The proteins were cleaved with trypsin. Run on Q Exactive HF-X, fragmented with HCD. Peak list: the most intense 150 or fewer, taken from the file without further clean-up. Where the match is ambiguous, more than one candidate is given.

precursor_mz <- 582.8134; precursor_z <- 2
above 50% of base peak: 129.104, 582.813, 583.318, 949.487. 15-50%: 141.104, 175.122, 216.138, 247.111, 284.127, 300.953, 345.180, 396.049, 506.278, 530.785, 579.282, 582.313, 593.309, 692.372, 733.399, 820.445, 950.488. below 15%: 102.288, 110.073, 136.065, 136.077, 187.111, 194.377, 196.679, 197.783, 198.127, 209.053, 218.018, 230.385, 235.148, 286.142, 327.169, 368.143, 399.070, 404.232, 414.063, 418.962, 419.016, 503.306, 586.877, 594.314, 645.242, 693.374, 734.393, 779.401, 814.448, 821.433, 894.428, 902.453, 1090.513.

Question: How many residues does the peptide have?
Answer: Its length is 10 residues.

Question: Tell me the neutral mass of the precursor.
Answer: From (m/z − 1.00728) × 2 we get 1163.612 Da.

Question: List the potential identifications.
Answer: SKEQVSPAYR (prob. 99%)

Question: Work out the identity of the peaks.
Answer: imm. Y = 136.077, y1 = 175.122, int VS = 187.111, b2-H2O = 198.127, b2 = 216.138, b3-H2O = 327.169, b3 = 345.180, y4 = 506.278, y9-NH3++ = 530.785, prec++ = 582.813, prec++ isotope = 583.318, y5 = 593.309, y5 isotope = 594.314, y6 = 692.372, y6 isotope = 693.374, y7 = 820.445, y8 = 949.487, y8 isotope = 950.488

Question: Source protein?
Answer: Formate acetyltransferase (pflB, A0A2X0QM41, Brochothrix thermosphacta), residues 455 to 464; the same sequence is also encoded elsewhere (other genes: 1).

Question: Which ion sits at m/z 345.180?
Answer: Ion b3 is the peak at m/z 345.180: the first 3 residues (SKE), charge 1+.

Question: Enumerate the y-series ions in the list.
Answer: y1, y4, y5, y6, y7 and y8.

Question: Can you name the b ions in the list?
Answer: b2 and b3.